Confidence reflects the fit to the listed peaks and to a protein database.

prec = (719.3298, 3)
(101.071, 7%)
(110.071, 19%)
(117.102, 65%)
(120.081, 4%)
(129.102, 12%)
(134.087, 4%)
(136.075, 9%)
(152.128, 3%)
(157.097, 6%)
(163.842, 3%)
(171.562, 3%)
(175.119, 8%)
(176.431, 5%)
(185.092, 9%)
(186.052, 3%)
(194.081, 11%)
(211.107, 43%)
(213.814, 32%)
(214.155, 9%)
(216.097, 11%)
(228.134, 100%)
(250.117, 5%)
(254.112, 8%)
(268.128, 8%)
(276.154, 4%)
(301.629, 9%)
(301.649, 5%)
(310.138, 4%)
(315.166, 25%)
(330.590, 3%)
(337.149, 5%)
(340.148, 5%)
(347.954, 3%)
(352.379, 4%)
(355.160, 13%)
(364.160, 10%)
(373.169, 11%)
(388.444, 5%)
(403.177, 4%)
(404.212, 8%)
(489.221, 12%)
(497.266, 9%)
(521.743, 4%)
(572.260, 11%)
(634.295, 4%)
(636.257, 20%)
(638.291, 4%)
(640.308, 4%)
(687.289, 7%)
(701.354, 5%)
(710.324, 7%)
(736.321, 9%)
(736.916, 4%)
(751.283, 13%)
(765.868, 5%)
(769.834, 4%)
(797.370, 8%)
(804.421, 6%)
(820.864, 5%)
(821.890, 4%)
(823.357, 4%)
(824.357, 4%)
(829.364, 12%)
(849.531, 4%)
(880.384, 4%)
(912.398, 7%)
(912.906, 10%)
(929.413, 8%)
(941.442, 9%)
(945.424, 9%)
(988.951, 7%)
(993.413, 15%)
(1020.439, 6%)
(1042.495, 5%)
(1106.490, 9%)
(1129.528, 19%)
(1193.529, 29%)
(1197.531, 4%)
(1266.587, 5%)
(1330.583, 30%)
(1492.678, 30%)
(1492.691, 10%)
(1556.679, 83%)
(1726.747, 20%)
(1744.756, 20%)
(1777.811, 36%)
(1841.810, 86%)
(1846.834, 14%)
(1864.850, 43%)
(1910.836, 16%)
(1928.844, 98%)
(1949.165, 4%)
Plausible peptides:
1) VQSPSTPEHSIEIDM(ox)GPC(cam)R - 99%
Mods: oxidation on M15 and carbamidomethylation on C18
Molecular formula: C88H142N26O33S2
Calculated monoisotopic mass: 2154.9674 Da
Share of listed intensity explained: 70%
Backbone bonds with an ion: 13 of 18
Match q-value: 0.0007
Protein match: Insulin-like growth factor-binding protein 5 (igfbp5, Q90WV8)
Species: Xenopus laevis
Order not shown by the fragments: V1-Q2, P7-E8, E12-I13, G16-C18
Fragment ions: 228.134 -> b2, 1928.844 -> y17, 1841.810 -> y16, 1556.679 -> y13, 1864.850 -> y17-CH4SO, 211.107 -> b2-NH3, 1777.811 -> y16-CH4SO, 1330.583 -> y11, 1492.678 -> y13-CH4SO, 1193.529 -> y10, 315.166 -> b3, 1726.747 -> y15-H2O, 1744.756 -> y15, 636.257 -> y5, 1129.528 -> y10-CH4SO, 110.071 -> imm H, 1910.836 -> y17-H2O, 993.413 -> y8, 751.283 -> y6, 829.364 -> y14²⁺, 489.221 -> y4, 216.097 -> int(QS), 373.169 -> int(SPST), 572.260 -> y5-CH4SO, 912.906 -> y16-H2O²⁺ 13C, 364.160 -> int(PEH), 1106.490 -> y9, 185.092 -> int(SP), 929.413 -> y8-CH4SO, 175.119 -> y1, 797.370 -> y14-CH4SO²⁺, 912.398 -> y16-H2O²⁺, 687.289 -> y6-CH4SO, 101.071 -> imm Q, 157.097 -> int(SP-CO), 1020.439 -> y18-NH3²⁺, 1042.495 -> y9-CH4SO, 1266.587 -> y11-CH4SO, 769.834 -> y13-H2O²⁺, 638.291 -> b12-NH3²⁺

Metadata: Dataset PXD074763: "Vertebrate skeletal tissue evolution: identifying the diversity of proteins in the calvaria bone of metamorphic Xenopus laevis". Sample origin: Xenopus laevis. Recorded for this sample: material: calvaria bone (frontoparietal); time: stage NF60 (metamorphic tadpole). The digesting enzyme was trypsin. Instrument: Q Exactive HF-X. Where isotope peaks gave a fragment's charge, it was converted to its singly charged m/z.